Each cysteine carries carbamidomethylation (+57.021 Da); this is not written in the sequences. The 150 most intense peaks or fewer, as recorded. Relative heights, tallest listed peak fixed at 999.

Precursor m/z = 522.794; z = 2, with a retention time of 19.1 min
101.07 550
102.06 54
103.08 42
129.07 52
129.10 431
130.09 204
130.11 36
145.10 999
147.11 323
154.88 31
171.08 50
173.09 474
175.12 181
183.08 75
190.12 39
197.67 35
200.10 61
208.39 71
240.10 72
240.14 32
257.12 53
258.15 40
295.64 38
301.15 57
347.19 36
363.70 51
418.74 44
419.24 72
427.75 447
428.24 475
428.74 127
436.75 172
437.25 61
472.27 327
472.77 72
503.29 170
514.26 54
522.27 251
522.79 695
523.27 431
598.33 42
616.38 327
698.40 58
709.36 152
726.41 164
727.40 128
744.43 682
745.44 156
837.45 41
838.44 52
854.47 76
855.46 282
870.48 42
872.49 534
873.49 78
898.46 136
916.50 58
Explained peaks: y1+ = 147.11, y3+ = 347.19, y4+ = 503.29, y5+ = 616.38, y6+ = 744.43, y7+ = 872.49, y7++ = 436.75, y8++ = 472.27, b2+ = 173.09, b3+ = 301.15, b6+ = 698.40, b8+ = 898.46, y1-H2O+ = 129.10, y1-NH3+ = 130.09, y2-H2O+ = 258.15, y7-H2O+ = 854.47, y7-NH3+ = 855.46, y7-H2O++ = 427.75, y7-NH3++ = 428.24, a2+ = 145.10, a8+ = 870.48, precursor++ = 522.79, internal-AQ = 200.10, internal-QQ = 257.12, imm Q = 101.07, imm E = 102.06, y1-H2O+ 13C = 130.11, y7-NH3++ 13C = 428.74, y7++ 13C = 437.25, y6+ 13C = 745.44, y7+ 13C = 873.49
Rank 1: TAQQLRAEK
Assignment confidence: 99%
Chemical formula: C43H77N15O15
Calculated mass: 1043.5724 Da
Matched intensity: 78%
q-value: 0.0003
Protein match: Nuclear mitotic apparatus protein 1 (NUMA1, Q14980)
Protein positions: 1422-1430
Organism: Homo sapiens
Residues the ladder does not order: A7-E8

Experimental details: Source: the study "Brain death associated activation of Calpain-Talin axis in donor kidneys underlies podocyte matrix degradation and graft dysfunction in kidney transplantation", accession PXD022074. Derived from Homo sapiens. Recorded for this sample: run type: fraction series; material: kidney cortex biopsy, pooled; fraction: gel slice 04. The proteins had been digested by trypsin. Data acquired on Q Exactive HF.